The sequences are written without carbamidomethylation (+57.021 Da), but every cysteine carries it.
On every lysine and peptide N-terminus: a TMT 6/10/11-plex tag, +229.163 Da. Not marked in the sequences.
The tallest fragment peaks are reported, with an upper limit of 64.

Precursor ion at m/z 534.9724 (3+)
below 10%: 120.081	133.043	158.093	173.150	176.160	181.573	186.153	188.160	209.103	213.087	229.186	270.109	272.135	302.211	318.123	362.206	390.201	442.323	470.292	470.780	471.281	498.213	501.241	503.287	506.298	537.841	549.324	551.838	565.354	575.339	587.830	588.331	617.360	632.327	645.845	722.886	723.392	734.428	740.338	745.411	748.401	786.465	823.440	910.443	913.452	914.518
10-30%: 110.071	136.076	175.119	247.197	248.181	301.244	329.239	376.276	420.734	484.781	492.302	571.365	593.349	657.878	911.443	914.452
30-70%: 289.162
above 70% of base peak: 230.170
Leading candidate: CLELKPDNR
P(correct): 99%
Competing matches: n/a
Modified residues: only the fixed ones
Theoretical neutral mass: 1601.8965 Da
Mass error: -0.7 ppm
Matched intensity: 32%
Backbone bonds with an ion: 7 of 8
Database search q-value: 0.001
From protein: Peroxisomal targeting signal 1 receptor (Pex5, O09012)
Species: Mus musculus
Order not shown by the fragments: P6-D7
Ion assignments: 133.043 imm(C(cam)), 158.093 y1-NH3, 175.119 y1, 230.170 tag ion, 272.135 y2-NH3, 289.162 y2, 362.206 a1, 390.201 b1, 501.241 y4, 503.287 b2, 551.838 b5 2+, 632.327 b3, 657.878 b7 2+, 745.411 b4

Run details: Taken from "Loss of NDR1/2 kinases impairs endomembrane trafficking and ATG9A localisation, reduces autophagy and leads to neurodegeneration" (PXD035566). The analysed material came from Mus musculus. Sample details: strain: C57BL/6J background; material: hippocampus; time: postnatal day 20; extract: total proteome (phospho-enrichment flow-through), high-pH reversed-phase fraction; tmt mix: 5 control and 5 Ndr1/2 double knockout hippocampi; fraction: high-pH fraction 4. The sample was digested using trypsin. Acquisition: HCD on Orbitrap Eclipse.